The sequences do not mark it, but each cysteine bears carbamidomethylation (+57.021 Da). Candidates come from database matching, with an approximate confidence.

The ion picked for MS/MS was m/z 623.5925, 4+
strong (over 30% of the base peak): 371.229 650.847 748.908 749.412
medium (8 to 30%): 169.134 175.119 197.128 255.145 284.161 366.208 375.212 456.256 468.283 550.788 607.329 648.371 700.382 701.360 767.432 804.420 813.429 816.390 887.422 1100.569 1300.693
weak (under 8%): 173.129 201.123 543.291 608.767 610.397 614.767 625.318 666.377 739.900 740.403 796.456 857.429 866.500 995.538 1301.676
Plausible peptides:
1. K[+28.0313]VDPPTTVEPVSLGK[+28.0313]ADSASPSPR: 80%
2. [+28.0313]-KVDPPTTVEPVSLGK[+28.0313]ADSASPSPR: 5%
Protein's organism: Mus musculus
Annotated peaks (first sequence): 175.119 is y1 +R, 456.256 is y4 +PSP, 543.291 is y5 +S, 701.360 is y7 +SA, 816.390 is y8 +D, 887.422 is y9 +A, 1100.569 is y11 +GK[+28.0313], 550.788 is y11++, 607.329 is y12++ +L, 1300.693 is y13 +S, 650.847 is y13++, 700.382 is y14++ +V, 748.908 is y15++ +P, 813.429 is y16++ +E, 371.229 is b3 +K[+28.0313]VD, 468.283 is b4 +P, 666.377 is b6 +PT, 767.432 is b7 +T, 866.500 is b8 +V, 995.538 is b9 +E, 255.145 is y2-NH3, 739.900 is y15-H2O++, 740.403 is y15-NH3++, 804.420 is y16-H2O++, 648.371 is b6-H2O, 749.412 is b7-H2O, 375.212 is b7-H2O++, 169.134 is internal PV-CO, 173.129 is internal TV-CO, 197.128 is internal PV, 201.123 is internal TV, 284.161 is internal PVS, 610.397 is internal PVSLGK[+28.0313], 625.318 is internal PPTTVE

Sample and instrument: Source species: Mus musculus. Sample conditions: strain: C57BL/6; material: primary cortical neurons (embryonic, 7 days in vitro); medium: neurobasal medium with B27; extract: N-terminal peptide enrichment (TAILS); fraction: fraction 2. The proteins had been digested by trypsin. The measurements used LTQ Orbitrap as the mass spectrometer and HCD for fragmentation.